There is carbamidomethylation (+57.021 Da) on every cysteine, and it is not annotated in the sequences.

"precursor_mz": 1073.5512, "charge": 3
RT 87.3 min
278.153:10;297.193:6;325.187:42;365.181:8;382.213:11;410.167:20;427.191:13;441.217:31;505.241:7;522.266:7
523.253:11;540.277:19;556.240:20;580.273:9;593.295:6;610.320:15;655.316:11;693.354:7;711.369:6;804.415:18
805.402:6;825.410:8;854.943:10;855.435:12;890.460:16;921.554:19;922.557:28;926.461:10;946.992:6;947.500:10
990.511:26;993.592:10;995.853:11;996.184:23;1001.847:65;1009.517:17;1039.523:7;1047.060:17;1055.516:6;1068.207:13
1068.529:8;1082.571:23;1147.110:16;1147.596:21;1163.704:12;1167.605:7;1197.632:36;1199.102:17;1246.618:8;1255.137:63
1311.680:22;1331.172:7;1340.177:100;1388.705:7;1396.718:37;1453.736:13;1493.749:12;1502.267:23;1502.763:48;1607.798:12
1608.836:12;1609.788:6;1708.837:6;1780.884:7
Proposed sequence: TNPNLGLDTEALSLATPSRNNITGLVDYMK (0.99)
Monoisotopic mass: 3217.6289 Da
Precursor error: +0.9 ppm
Share of listed intensity explained: 75%
Cleavages seen: 21 of 29
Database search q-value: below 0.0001
Source protein: Photosystem II extrinsic protein V (psbV, D1J771)
Location: 72-101
Taxon: Ectocarpus siliculosus
Explained peaks:
278.153:10 "y2+";297.193:6 "?";325.187:42 "int(PNL)";365.181:8 "?";382.213:11 "?";410.167:20 "b4-NH3+";427.191:13 "b4+";441.217:31 "y3+";505.241:7 "?";522.266:7 "b5-H2O+"
523.253:11 "b5-NH3+";540.277:19 "b5+";556.240:20 "y4+";580.273:9 "b6-NH3+";593.295:6 "?";610.320:15 "int(PNLGLD)";655.316:11 "y5+";693.354:7 "b7-NH3+";711.369:6 "?";804.415:18 "y14++"
805.402:6 "?";825.410:8 "b8+";854.943:10 "y15++";855.435:12 "?";890.460:16 "y16++";921.554:19 "?";922.557:28 "?";926.461:10 "b9+";946.992:6 "y17++";947.500:10 "y17++ isotope"
990.511:26 "y18++";993.592:10 "?";995.853:11 "?";996.184:23 "?";1001.847:65 "y28+++";1009.517:17 "?";1039.523:7 "?";1047.060:17 "y19++";1055.516:6 "b10+";1068.207:13 "?"
1068.529:8 "?";1082.571:23 "y20++";1147.110:16 "b22++";1147.596:21 "?";1163.704:12 "?";1167.605:7 "?";1197.632:36 "b23++";1199.102:17 "?";1246.618:8 "y23-NH3++";1255.137:63 "y23++"
1311.680:22 "y24++";1331.172:7 "y25-H2O++";1340.177:100 "y25++";1388.705:7 "?";1396.718:37 "y26++";1453.736:13 "y27++";1493.749:12 "b15-NH3+";1502.267:23 "y28++";1502.763:48 "y28++ isotope";1607.798:12 "y14+"
1608.836:12 "?";1609.788:6 "?";1708.837:6 "y15+";1780.884:7 "?"

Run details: The material is from Ectocarpus siliculosus. Sample details: strain: Ec32; material: histones from isolated nuclei; extract: acid-extracted histones, SDS-PAGE gel band, protease digest. Enzyme used for proteolysis: trypsin. Peptides were fragmented with HCD and the spectra were recorded on Q Exactive HF-X.